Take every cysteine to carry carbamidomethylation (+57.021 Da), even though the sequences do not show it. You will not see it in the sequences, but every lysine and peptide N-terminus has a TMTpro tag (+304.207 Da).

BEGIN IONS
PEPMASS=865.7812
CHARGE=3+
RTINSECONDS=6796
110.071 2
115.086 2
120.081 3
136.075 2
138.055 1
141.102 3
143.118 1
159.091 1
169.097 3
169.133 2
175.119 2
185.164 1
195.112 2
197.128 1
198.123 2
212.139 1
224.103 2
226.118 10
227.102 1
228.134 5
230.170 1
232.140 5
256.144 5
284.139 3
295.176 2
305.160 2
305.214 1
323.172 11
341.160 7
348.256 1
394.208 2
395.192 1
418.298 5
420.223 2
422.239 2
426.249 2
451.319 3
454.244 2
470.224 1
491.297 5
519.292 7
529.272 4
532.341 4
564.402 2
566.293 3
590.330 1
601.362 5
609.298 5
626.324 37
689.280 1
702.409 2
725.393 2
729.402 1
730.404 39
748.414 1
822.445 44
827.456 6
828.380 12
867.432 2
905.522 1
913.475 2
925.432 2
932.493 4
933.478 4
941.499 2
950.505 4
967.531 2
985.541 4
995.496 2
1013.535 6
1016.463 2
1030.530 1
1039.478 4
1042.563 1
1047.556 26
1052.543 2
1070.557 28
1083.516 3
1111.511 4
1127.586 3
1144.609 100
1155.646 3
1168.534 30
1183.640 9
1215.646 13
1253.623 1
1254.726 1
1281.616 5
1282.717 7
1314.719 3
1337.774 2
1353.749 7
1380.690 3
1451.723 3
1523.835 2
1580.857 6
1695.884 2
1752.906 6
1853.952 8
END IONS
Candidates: {"LNS[Phospho]EPWGLVAPPQPVPPAEGR": 0.99}
Mods: phosphorylation on S3 | Elemental formula: C109[13C]7H181N28[15N]2O35P | Bond coverage: 17 of 20 | From protein: Ankyrin repeat domain-containing protein 34A (Ankrd34a, Q5BJT1) | Taxon: Rattus norvegicus | Measured neutral mass: 2594.322 Da
What each peak is: 141.102: AP-CO internal | 159.091: imm. W | 169.097: AP internal | 169.133: PV-CO internal | 175.119: y1 | 195.112: PP internal | 197.128: PV internal | 198.123: PQ-CO internal | 226.118: PQ internal | 227.102: EP internal | 232.140: y2 | 256.144: PW-CO internal | 284.139: PW internal | 305.214: tag ion | 323.172: PPQ internal | 341.160: PWG internal | 394.208: APPQ internal | 395.192: PPAE internal | 418.298: b1 | 420.223: PPQP internal | 422.239: PQPV internal | 454.244: PWGL internal | 519.292: PPQPV internal | 529.272: y5 | 532.341: b2 | 601.362: b3-H3PO4 | 609.298: y6-NH3 | 626.324: y6 | 725.393: y7 | 730.404: b4-H3PO4 | 822.445: y8 | 827.456: b5-H3PO4 | 828.380: b4 | 925.432: b5 | 932.493: y9-H2O | 933.478: y9-NH3 | 950.505: y9 | 1013.535: b6-H3PO4 | 1030.530: y10-NH3 | 1047.556: y10 | 1070.557: b7-H3PO4 | 1083.516: a6 | 1111.511: b6 | 1127.586: y11-NH3 | 1144.609: y11 | 1168.534: b7 | 1183.640: b8-H3PO4 | 1215.646: y12 | 1253.623: a8 | 1281.616: b8 | 1282.717: b9-H3PO4 | 1314.719: y13 | 1353.749: b10-H3PO4 | 1380.690: b9 | 1451.723: b10

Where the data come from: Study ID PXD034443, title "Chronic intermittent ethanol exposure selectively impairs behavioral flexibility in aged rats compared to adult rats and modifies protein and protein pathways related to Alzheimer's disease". The sample was prepared from Rattus norvegicus. The sample: material: hippocampus; time: aged (70 weeks old at start); extract: phosphopeptide enrichment; tmt mix: ethanol gavage and water gavage rats; fraction: 4. For digestion, trypsin was used. Mass spectrometer: Q Exactive HF.